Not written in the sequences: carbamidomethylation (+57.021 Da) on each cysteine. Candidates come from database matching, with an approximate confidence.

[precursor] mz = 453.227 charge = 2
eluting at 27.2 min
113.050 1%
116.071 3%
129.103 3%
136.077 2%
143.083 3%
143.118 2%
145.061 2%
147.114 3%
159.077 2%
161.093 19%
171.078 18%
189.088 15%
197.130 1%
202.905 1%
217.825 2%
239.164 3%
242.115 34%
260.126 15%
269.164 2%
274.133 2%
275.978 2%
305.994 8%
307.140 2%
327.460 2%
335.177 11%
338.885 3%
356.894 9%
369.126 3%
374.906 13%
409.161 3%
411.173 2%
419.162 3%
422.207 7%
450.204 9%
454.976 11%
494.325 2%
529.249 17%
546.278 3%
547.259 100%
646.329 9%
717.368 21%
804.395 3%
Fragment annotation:
* 147.11 = y1 +K
* 335.18 = y3 +GM
* 450.20 = y4 +N[+0.9840]
* 547.26 = y5 +P
* 274.13 = y5^2
* 646.33 = y6 +V
* 717.37 = y7 +A
* 804.40 = y8 +S
* 189.09 = b2 +TS
* 260.13 = b3 +A
* 129.10 = y1-H2O
* 171.08 = b2-H2O
* 242.12 = b3-H2O
* 161.09 = a2
* 159.08 = internal-SA
* 197.13 = internal-VP
Top candidate: TSAVPN[+0.9840]GMK
Reliability: 0.99
Monoisotopic mass: 904.4324 Da
Share of listed intensity explained: 71%
Bond coverage: 7 of 8
Protein match: Phosphatidylinositol 3-kinase regulatory subunit gamma (PIK3R3, Q92569)
Organism: Homo sapiens
Neutral mass: 904.439 Da
Residues the ladder does not order: G7-M8

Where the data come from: The material is from Homo sapiens. Ion dissociation was performed by HCD.